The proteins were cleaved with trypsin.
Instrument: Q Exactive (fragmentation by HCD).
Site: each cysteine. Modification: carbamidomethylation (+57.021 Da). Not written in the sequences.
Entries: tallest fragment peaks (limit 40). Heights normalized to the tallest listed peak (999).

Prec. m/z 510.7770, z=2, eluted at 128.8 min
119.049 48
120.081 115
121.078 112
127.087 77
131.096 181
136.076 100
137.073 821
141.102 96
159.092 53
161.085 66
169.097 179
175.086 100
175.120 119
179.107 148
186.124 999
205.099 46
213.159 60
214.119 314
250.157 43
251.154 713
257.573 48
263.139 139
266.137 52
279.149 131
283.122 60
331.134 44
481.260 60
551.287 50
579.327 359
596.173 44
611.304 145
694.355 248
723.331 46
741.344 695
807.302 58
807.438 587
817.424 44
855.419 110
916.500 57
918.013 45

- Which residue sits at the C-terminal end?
  R (arginine).

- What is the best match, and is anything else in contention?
  NVLDGTVFR
Estimated confidence: 0.99
Alternative assignments: -

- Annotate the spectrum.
  - y1, 175.120
- y5, 579.327
- y6, 694.355
- y7, 807.438
- b2, 214.119
- a2, 186.124
- immonium F, 120.081